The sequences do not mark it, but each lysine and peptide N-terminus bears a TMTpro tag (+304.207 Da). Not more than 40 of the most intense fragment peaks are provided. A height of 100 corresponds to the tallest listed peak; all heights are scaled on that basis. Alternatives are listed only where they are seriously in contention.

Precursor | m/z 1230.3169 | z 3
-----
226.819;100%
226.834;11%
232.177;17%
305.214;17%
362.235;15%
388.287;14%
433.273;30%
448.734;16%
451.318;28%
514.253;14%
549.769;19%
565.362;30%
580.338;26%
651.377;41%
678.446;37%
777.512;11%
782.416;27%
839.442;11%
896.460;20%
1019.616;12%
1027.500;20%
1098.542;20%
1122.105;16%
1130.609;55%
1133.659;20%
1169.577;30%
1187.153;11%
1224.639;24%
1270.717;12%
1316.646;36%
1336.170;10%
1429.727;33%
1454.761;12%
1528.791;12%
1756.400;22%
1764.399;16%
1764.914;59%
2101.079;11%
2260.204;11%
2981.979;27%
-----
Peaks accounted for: 305.214 intact tag; 362.235 b1; 433.273 b2; 451.318 y1; 565.362 y2; 580.338 b3; 651.377 b4; 678.446 y3; 777.512 y4; 782.416 b5; 839.442 b6; 896.460 b7; 1019.616 y6; 1027.500 b8; 1098.542 b9; 1122.105 y14-NH3++; 1130.609 y14++; 1133.659 y7; 1169.577 b10; 1187.153 y15++; 1224.639 p-NH3+++; 1270.717 y8; 1316.646 b11; 1429.727 b12; 1528.791 y10; 2260.204 y14
Peptide matches:
1. GAFAMGGMAAFIPSKDEEHNNQVLNK: 0.99
PTMs: only the fixed ones
Molecular formula: C144[13C]21H261N37[15N]6O47S2
Calculated mass: 3687.9323 Da
Share of listed intensity explained: 63%
Observed mass: 3687.929 Da

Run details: Proteolytic enzyme: trypsin. The mass spectrometer was Orbitrap Fusion Lumos.